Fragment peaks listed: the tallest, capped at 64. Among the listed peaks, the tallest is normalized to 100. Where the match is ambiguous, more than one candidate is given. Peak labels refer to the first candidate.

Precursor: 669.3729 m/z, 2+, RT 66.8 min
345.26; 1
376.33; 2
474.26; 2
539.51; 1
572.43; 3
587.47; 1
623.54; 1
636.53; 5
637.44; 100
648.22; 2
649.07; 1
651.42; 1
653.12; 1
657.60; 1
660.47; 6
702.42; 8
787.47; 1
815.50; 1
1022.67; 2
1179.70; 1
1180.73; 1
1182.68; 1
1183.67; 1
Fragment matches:
376.33 → y1
636.53 → y3
345.26 → b1
474.26 → b2
702.42 → b4
815.50 → b5
660.47 → prec-H2O²⁺
Proposed sequence: (tmt)-DELDIM(ox)K(tmt) 0.90
PTMs: a TMT 6/10/11-plex tag on the N-terminus, oxidation on M6 and a TMT 6/10/11-plex tag on K7; Chemical formula: C52[13C]8H102N10[15N]2O19S; Theoretical neutral mass: 1336.7314 Da; Precursor mass error: -0.1 ppm; Bonds covered: 5 of 6; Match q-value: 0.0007; Protein's organism: Homo sapiens; Order not shown by the fragments: L3-D4

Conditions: The sample originates from Homo sapiens. The sample: run type: fraction series; strain: Jurkat; material: cells; health: T-cell acute lymphoblastic leukemia cell line; time: 4 hours; tmt channels: vehicle (DMSO) x3, ALV1 1 µM, ALV2 1 µM; fraction: 24. Protein digestion was performed with trypsin. Instrument and fragmentation method: Orbitrap Fusion Lumos, CID. Low-resolution MS/MS; allow 0.5 m/z on fragment masses.